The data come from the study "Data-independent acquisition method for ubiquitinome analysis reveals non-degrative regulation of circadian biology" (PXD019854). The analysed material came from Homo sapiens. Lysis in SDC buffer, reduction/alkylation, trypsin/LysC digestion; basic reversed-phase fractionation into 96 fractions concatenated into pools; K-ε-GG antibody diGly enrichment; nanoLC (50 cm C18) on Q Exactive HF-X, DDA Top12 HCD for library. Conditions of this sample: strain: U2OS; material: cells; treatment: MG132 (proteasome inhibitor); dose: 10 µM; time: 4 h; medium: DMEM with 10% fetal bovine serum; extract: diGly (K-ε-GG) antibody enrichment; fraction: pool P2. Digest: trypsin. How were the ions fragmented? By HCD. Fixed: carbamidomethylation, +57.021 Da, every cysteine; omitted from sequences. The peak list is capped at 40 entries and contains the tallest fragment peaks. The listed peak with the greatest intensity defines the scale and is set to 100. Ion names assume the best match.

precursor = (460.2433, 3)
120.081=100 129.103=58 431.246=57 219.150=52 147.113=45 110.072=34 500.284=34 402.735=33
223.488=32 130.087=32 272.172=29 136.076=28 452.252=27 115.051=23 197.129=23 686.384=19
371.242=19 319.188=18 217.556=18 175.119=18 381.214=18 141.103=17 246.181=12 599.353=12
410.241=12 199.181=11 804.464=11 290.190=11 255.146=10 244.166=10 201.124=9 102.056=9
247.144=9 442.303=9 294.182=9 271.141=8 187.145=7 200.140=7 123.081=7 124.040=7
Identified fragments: y1 175.119, y2 272.172, y3 371.242, y4 500.284, y5 599.353, y6 686.384, b2 247.144, y2-NH3 255.146, a2 219.150, Imm-E 102.056, Imm-F 120.081
Peptide: FVGM[Oxidation]K[GG]SVEVPR
Match confidence: 99%
Alternatives: none
Modified residues: oxidation on M4 and a diglycine remnant of ubiquitin on K5; Formula: C60H99N17O18S; Monoisotopic mass: 1377.7075 Da; Error: +0.4 ppm; Matched intensity: 34%; Cleavages seen: 7 of 10; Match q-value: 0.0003